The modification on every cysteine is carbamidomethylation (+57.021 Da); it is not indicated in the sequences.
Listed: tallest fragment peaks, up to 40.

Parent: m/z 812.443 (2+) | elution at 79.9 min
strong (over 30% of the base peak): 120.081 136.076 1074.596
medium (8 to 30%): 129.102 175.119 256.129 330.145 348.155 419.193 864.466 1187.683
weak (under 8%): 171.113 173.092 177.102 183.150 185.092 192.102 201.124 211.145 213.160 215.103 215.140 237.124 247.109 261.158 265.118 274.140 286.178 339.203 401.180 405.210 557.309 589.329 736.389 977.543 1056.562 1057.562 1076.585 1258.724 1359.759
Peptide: YTTALPLQFAITER
Assignment confidence: 99%
Modifications: none
Share of listed intensity explained: 83%
Precursor neutral mass: 1622.871 Da
Interpreted peaks: 120.08 (immonium F); 136.08 (immonium Y); 173.09 (internal-TA); 175.12 (y1); 183.15 (internal-LP-CO); 211.15 (internal-LP); 215.14 (internal-IT); 237.12 (a2); 247.11 (b2-H2O); 256.13 (internal-TTA-H2O); 265.12 (b2); 274.14 (internal-TTA); 286.18 (internal-TAL); 339.20 (internal-PLQ); 348.16 (b3-H2O); 405.21 (y3); 419.19 (b4-H2O); 557.31 (internal-PLQFA); 589.33 (y5); 736.39 (y6); 864.47 (y7); 977.54 (y8); 1057.56 (y9-NH3); 1074.60 (y9); 1187.68 (y10); 1258.72 (y11); 1359.76 (y12)

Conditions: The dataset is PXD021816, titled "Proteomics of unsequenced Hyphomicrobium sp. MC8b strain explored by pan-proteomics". Species of origin: Hyphomicrobium sp. MC8b. Sample details: strain: MC8b; material: cells; medium: mineral minimal medium; time: exponential phase; genome: PRJEB40967. Proteins were digested with trypsin. Acquisition was done on Q Exactive HF.